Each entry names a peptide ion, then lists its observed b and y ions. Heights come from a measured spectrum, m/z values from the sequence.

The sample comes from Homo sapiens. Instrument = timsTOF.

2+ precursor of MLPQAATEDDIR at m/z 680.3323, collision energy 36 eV
288.203	347	y(2)
403.230	125	y(3)
470.243	213	b(4)
518.257	297	y(4)
647.299	339	y(5)
748.347	109	y(6)
819.384	360	y(7)
890.421	999	y(8)
1018.480	92	y(9)
1115.533	568	y(10)

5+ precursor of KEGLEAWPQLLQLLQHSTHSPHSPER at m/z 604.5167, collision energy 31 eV
304.162	511	y(2)
313.156	751	y(5)++
361.683	556	y(6)++
407.708	646	b(7)++
488.246	308	y(4)
557.293	999	b(5)
567.768	661	y(10)++
628.330	608	b(6)
636.297	706	y(11)++
722.358	481	y(6)
756.869	699	y(13)++
809.390	481	y(7)
813.411	406	y(14)++
814.409	315	b(7)
877.440	623	y(15)++
946.449	383	y(8)
990.524	699	y(17)++
1134.529	601	y(10)
1271.588	654	y(11)
1399.646	248	y(12)

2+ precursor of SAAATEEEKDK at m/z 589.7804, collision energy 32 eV
230.114	999	b(3)
301.151	575	b(4)
390.235	474	y(3)
519.277	605	y(4)
648.320	585	y(5)
777.362	515	y(6)
878.410	474	y(7)
949.447	585	y(8)
1020.484	676	y(9)

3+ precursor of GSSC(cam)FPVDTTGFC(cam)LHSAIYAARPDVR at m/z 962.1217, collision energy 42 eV
274.187	444	y(2)
392.123	999	b(4)
486.267	416	y(4)
539.192	458	b(5)
636.245	562	b(6)
678.363	500	y(12)++
734.905	534	y(13)++
735.313	597	b(7)
850.340	389	b(8)
916.965	562	y(16)++
951.388	611	b(9)
1018.013	451	y(18)++
1052.435	333	b(10)
1075.526	680	y(19)++
1125.060	493	y(20)++
1173.587	458	y(21)++
1247.121	180	y(22)++
1256.525	437	b(12)
1370.652	340	y(24)++

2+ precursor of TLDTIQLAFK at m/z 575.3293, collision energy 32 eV
215.139	967	b(2)
294.181	409	y(2)
365.218	999	y(3)
478.302	629	y(4)
606.361	629	y(5)
719.445	330	y(6)
785.440	299	b(7)
820.493	881	y(7)
935.520	440	y(8)
1003.546	322	b(9)
1048.604	551	y(9)

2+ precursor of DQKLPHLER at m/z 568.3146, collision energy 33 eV
372.188	279	b(3)
485.272	537	b(4)
554.305	859	y(4)
651.357	817	y(5)
764.441	999	y(6)
892.536	537	y(7)
961.510	494	b(8)

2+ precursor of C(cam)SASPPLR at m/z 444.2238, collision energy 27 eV
319.107	595	b(3)
385.256	840	y(3)
482.309	999	y(4)
569.341	745	y(5)
640.378	745	y(6)
727.410	579	y(7)

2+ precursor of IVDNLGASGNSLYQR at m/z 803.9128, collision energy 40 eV
213.160	392	b(2)
303.178	283	y(2)
328.187	109	b(3)
442.230	388	b(4)
466.241	546	y(3)
555.314	708	b(5)
579.325	138	y(4)
612.335	999	b(6)
666.357	400	y(5)
770.404	138	b(8)
780.400	453	y(6)
837.421	376	y(7)
924.453	793	y(8)
941.469	186	b(10)
995.490	210	y(9)
1052.512	619	y(10)
1141.585	154	b(12)
1165.596	218	y(11)
1394.666	154	y(13)

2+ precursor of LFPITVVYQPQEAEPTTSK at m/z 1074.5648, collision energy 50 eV
335.193	999	y(3)
471.297	659	b(4)
533.293	202	y(5)
572.344	594	b(5)
662.336	333	y(6)
671.413	529	b(6)
733.373	281	y(7)
770.481	516	b(7)
933.544	287	b(8)
1061.603	790	b(9)
1087.527	235	y(10)
1215.585	444	y(11)
1378.649	398	y(12)